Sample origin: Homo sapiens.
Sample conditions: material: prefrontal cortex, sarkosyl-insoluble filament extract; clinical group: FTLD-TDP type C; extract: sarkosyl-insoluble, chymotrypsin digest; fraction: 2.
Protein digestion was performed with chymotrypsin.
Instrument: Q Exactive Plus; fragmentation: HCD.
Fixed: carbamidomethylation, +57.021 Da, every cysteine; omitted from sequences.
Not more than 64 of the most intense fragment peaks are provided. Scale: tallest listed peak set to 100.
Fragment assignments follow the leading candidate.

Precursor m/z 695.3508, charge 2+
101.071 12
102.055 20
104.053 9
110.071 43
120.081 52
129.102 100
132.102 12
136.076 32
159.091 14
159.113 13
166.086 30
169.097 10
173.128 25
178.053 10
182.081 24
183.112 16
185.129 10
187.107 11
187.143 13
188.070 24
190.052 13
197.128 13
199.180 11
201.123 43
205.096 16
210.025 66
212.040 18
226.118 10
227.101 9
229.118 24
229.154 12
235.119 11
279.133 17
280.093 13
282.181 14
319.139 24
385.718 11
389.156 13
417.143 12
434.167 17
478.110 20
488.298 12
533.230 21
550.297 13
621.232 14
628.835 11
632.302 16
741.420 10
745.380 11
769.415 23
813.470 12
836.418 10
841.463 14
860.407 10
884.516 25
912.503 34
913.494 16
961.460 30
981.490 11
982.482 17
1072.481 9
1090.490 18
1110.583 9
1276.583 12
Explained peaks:
- y1, 182.08
- y2, 319.14
- y3, 434.17
- y4, 533.23
- y5, 632.30
- y6, 745.38
- y7, 860.41
- y8, 961.46
- y9, 1090.49
- y11, 1276.58
- b2, 201.12
- y9-H2O, 1072.48
- b2-H2O, 183.11
- b3-H2O, 282.18
- a2, 173.13
- immonium E, 102.06
- immonium H, 110.07
- immonium Y, 136.08
Match: ISVETDIVVDHY [very strong]
Chemical formula: C62H96N14O22
Precursor error: +3.4 ppm
Intensity explained: 31%
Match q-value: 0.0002
Source protein: Heat shock protein 75 kDa, mitochondrial (TRAP1, Q12931)
Observed mass: 1388.687 Da